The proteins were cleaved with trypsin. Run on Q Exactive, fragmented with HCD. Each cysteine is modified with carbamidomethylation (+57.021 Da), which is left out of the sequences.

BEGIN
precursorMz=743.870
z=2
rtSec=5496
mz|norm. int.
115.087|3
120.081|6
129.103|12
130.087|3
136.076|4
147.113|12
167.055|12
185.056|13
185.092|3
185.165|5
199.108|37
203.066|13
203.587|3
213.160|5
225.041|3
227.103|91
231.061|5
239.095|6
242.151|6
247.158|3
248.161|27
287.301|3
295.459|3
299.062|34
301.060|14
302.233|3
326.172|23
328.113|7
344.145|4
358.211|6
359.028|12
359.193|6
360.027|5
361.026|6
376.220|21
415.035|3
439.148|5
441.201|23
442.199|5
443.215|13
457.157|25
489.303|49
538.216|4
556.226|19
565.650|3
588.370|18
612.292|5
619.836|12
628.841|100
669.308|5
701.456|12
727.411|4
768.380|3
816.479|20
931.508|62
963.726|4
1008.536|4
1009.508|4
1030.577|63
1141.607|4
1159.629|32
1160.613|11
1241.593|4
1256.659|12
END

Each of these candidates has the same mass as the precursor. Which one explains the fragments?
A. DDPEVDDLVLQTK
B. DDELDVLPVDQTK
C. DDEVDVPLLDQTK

The answer is A.

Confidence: 99%
What each peak is: 147.113 is y1 | 248.161 is y2 | 376.220 is y3 | 489.303 is y4 | 588.370 is y5 | 701.456 is y6 | 816.479 is y7 | 931.508 is y8 | 1030.577 is y9 | 1159.629 is y10 | 628.841 is y11^2+ | 231.061 is b2 | 328.113 is b3 | 457.157 is b4 | 556.226 is b5 | 129.103 is y1-H2O | 130.087 is y1-NH3 | 358.211 is y3-H2O | 359.193 is y3-NH3 | 1141.607 is y10-H2O | 619.836 is y11-H2O^2+ | 439.148 is b4-H2O | 538.216 is b5-H2O | 203.066 is a2 | 185.165 is int(LV-CO) | 199.108 is int(PE-CO) | 213.160 is int(LV) | 227.103 is int(PE) | 242.151 is int(LQ) | 326.172 is int(PEV) | 344.145 is int(EVD) | 441.201 is int(DPEV) | 443.215 is int(VDDL) | 669.308 is int(PEVDDL)